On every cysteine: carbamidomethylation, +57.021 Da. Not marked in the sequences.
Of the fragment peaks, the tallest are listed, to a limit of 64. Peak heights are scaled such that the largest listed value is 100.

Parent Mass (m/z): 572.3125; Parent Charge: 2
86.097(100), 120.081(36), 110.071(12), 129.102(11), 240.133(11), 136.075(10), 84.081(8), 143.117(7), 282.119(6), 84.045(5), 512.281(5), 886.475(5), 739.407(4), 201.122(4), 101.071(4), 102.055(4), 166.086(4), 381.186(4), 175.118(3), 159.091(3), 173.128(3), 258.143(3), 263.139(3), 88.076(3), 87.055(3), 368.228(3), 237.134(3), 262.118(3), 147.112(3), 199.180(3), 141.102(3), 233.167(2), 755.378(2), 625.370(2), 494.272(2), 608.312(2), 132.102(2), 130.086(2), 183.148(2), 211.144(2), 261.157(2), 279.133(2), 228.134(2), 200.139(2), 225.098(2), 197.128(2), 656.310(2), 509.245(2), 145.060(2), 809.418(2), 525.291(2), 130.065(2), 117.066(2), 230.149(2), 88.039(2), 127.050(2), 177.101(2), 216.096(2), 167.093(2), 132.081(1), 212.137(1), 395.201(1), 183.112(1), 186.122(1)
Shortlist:
1. GSIFNLGSHVL (prob. 0.99)
PTMs: none | Elemental formula: C52H82N14O15 | Monoisotopic mass: 1142.6084 Da | Matched intensity: 67% | Backbone bonds with an ion: 7 of 10 | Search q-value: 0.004 | Measured neutral mass: 1142.610 Da
Peak identities:
* 86.097 = immonium L/I
* 87.055 = immonium N
* 110.071 = immonium H
* 117.066 = a2+
* 120.081 = immonium F
* 127.050 = b2-H2O+
* 132.102 = y1+
* 145.060 = b2+
* 173.128 = internal SI-CO
* 183.112 = internal SI-H2O
* 200.139 = internal NL-CO
* 201.122 = internal SI
* 225.098 = internal SH
* 228.134 = internal NL
* 230.149 = a3+
* 237.134 = internal HV
* 240.133 = b3-H2O+
* 258.143 = b3+
* 261.157 = internal IF
* 262.118 = internal FN
* 282.119 = internal GSH
* 368.228 = y3+
* 381.186 = internal GSHV
* 395.201 = internal LGSH
* 494.272 = y5-H2O+
* 512.281 = y5+
* 625.370 = y6+
* 739.407 = y7+
* 886.475 = y8+

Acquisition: Recorded for this sample: material: liver. Cleaved with trypsin. Method used for fragmentation: HCD.